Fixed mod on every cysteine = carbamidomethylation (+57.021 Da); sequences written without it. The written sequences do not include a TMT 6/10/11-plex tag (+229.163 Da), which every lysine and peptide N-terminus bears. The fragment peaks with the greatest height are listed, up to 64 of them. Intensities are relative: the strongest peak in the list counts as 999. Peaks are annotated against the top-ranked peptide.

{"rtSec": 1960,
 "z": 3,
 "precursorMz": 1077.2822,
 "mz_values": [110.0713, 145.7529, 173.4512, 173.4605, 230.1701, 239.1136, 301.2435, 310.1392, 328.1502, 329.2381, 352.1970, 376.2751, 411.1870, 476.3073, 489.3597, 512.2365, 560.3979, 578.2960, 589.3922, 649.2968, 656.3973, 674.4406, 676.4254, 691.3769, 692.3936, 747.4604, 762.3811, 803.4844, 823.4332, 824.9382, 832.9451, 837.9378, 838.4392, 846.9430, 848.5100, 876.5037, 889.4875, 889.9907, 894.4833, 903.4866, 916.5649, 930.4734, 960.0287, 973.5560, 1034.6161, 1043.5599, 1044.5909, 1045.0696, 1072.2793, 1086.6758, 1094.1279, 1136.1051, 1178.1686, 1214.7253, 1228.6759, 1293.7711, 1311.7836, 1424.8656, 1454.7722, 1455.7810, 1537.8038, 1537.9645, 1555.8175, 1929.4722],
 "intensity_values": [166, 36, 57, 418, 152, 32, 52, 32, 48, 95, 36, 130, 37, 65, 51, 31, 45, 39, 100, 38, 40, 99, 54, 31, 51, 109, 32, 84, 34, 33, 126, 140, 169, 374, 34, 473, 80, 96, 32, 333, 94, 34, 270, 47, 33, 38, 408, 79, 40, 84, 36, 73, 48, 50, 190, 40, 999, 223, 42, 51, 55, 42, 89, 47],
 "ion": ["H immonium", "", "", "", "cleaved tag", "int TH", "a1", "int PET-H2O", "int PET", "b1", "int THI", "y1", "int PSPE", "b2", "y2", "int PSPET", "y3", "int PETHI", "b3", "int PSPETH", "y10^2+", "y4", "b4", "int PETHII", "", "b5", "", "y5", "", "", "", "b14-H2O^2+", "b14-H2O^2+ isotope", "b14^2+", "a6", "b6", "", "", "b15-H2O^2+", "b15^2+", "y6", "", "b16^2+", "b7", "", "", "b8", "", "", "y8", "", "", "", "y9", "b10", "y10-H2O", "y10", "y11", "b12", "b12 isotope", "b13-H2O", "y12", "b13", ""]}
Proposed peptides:
1) VFISAEPAPSPETHIIPQGILENAIK (99%)
Formula: C143[13C]8H243N33[15N]2O42
Precursor mass error: +2.6 ppm
Intensity explained: 81%
Bonds covered: 22 of 25
From protein: Dynein axonemal heavy chain 17 (DNAH17, Q9UFH2)
Protein positions: 3964-3989
Species: Homo sapiens
Order taken from the database: P9-S10, P11-E12, G19-I20

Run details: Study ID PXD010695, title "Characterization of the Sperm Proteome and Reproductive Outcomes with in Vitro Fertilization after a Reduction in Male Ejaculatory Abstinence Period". The sample under study is from Homo sapiens. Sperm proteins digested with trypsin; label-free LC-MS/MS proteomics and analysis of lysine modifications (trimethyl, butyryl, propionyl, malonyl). Proteolytic enzyme: trypsin. Instrument: Orbitrap Fusion (fragmentation by HCD).